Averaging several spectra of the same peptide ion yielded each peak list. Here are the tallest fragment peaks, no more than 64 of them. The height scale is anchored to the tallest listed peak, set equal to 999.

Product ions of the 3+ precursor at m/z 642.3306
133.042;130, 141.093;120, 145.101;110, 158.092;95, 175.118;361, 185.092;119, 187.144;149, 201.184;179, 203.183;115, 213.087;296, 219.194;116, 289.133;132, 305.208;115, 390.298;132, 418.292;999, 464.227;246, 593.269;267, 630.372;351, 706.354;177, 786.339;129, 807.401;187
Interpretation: [+304.2054]-LPDLNC[+57.0215]TTIESAMR, probability 99%
Formula: C73[13C]7H137N22[15N]O27S2 | Monoisotopic mass: 1923.9701 Da | Matched intensity: 80% | Protein's organism: Arabidopsis thaliana | Order not fixed by the main ion series: P2-D3, L4-T7, S11-M13
Explained peaks: y1 175.118 | y4 464.227 | y5 593.269 | y6 706.354 | y7 807.401 | b1 418.292 | b3 630.372 | y1-NH3 158.092 | y2-NH3 289.133 | a1 390.298 | internal PD-CO 185.092 | internal PD 213.087 | Imm-C(cam) 133.042 | tag ion 305.208

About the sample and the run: Source organism: Arabidopsis thaliana. Peptides were fragmented with HCD.